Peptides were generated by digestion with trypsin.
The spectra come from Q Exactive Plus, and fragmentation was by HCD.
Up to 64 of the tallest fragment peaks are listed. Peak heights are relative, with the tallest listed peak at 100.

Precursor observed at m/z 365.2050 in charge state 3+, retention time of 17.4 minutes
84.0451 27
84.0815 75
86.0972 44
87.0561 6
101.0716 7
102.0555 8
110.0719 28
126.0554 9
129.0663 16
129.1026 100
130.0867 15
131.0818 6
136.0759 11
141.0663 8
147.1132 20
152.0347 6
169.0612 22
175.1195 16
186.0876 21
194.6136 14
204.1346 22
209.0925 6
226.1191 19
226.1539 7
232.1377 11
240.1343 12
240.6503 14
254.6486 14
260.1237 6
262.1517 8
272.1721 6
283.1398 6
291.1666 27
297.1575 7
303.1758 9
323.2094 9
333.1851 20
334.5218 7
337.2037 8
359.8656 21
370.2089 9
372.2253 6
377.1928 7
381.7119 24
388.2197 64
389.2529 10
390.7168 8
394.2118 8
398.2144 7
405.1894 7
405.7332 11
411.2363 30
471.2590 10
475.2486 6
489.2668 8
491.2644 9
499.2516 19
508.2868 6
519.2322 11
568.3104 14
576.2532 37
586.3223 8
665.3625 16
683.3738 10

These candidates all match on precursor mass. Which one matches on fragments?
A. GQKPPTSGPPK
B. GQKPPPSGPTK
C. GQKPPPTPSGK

C, which is GQKPPPTPSGK. The matched b and y ions number 9 for A, 10 for B and 14 for C.

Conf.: secure, 99%
Fragment assignments: 147.1132 is y1 | 204.1346 is y2 | 291.1666 is y3 | 388.2197 is y4 | 194.6136 is y4(2+) | 489.2668 is y5 | 586.3223 is y6 | 683.3738 is y7 | 390.7168 is y8(2+) | 186.0876 is b2 | 411.2363 is b4 | 508.2868 is b5 | 254.6486 is b5(2+) | 303.1758 is b6(2+) | 129.1026 is y1-H2O | 130.0867 is y1-NH3 | 370.2089 is y4-H2O | 471.2590 is y5-H2O | 568.3104 is y6-H2O | 665.3625 is y7-H2O | 333.1851 is y7-H2O(2+) | 381.7119 is y8-H2O(2+) | 169.0612 is b2-NH3 | 297.1575 is b3-NH3 | 394.2118 is b4-NH3 | 491.2644 is b5-NH3 | 323.2094 is KPP internal | 84.0451 is imm Q-NH3 | 84.0815 is imm K-NH3 | 101.0716 is imm Q